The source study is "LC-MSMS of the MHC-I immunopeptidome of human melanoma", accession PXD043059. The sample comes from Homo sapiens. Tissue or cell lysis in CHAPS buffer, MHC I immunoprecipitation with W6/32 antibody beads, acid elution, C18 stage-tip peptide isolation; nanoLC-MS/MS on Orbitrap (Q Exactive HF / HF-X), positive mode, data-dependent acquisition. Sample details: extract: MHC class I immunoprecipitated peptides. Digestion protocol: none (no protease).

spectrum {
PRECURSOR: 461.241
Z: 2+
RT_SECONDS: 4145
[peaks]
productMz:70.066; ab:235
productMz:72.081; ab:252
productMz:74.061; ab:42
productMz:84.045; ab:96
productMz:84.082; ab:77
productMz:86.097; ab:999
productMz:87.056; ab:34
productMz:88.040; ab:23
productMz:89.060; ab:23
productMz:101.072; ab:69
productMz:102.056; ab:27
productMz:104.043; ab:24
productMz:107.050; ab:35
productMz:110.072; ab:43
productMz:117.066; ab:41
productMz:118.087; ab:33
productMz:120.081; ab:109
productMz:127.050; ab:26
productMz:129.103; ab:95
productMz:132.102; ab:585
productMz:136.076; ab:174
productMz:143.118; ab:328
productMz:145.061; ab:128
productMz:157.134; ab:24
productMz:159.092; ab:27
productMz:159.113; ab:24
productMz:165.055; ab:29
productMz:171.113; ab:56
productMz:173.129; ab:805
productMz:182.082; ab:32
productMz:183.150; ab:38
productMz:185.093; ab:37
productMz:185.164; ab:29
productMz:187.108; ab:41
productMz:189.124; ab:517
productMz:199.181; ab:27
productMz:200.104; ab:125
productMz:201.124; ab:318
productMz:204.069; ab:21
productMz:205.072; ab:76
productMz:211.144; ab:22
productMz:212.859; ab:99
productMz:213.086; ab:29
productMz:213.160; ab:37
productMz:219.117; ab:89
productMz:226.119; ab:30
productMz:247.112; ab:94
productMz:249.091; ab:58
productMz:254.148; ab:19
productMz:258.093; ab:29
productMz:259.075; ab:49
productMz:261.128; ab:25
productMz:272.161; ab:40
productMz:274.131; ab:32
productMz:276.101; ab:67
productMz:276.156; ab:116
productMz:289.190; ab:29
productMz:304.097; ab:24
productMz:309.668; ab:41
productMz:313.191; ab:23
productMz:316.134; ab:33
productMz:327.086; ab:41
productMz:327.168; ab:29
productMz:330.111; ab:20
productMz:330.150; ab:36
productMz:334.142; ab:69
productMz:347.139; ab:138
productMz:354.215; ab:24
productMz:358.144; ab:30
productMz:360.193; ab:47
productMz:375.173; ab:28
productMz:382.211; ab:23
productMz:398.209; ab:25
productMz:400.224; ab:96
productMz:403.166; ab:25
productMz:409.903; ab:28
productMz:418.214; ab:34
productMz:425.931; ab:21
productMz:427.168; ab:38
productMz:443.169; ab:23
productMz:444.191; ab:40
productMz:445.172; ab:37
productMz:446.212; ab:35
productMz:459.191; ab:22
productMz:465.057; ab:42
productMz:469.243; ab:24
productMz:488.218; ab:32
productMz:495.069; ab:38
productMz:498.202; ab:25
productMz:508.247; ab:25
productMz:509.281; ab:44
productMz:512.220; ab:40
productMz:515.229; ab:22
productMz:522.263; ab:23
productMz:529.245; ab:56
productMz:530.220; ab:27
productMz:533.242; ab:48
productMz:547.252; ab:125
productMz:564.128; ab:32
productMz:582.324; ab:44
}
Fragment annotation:
m/z 86.10: imm(L/I)
m/z 173.13: a2
m/z 132.10: y1
m/z 189.12: y2
m/z 201.12: b2
m/z 72.08: imm(V)
m/z 347.14: int. AQM(+15.99)
m/z 145.06: int. SG
m/z 547.25: b5
m/z 200.10: int. AQ
m/z 276.16: y3
m/z 400.22: b4
m/z 84.05: imm(Q-NH3)
m/z 247.11: int. M(+15.99)V
m/z 219.12: int. M(+15.99)V-CO
m/z 334.14: int. M(+15.99)VS
m/z 101.07: imm(Q)
m/z 276.10: int. QM(+15.99)
m/z 171.11: y2-H2O
m/z 529.25: b5-H2O
m/z 582.32: b6-CH4SO
m/z 187.11: int. VS
m/z 117.07: int. SG-CO
m/z 272.16: b3
m/z 446.21: int. AQM(+15.99)V
m/z 316.13: int. M(+15.99)VS-H2O
m/z 375.17: int. QM(+15.99)V
m/z 127.05: int. SG-H2O
m/z 159.11: int. VS-CO
m/z 313.19: int. LAQ
m/z 522.26: y5
m/z 382.21: b4-H2O
m/z 254.15: b3-H2O
Likeliest peptide: SLAQM(+15.99)VSGL
Confidence: 99%
PTMs: oxidation on M5
Explained intensity: 63%
Bonds covered: 7 of 8
Protein match: Large proline-rich protein BAG6 (BAG6, P46379)
Protein positions: 536-544
Order not fixed by the main ion series: S1-L2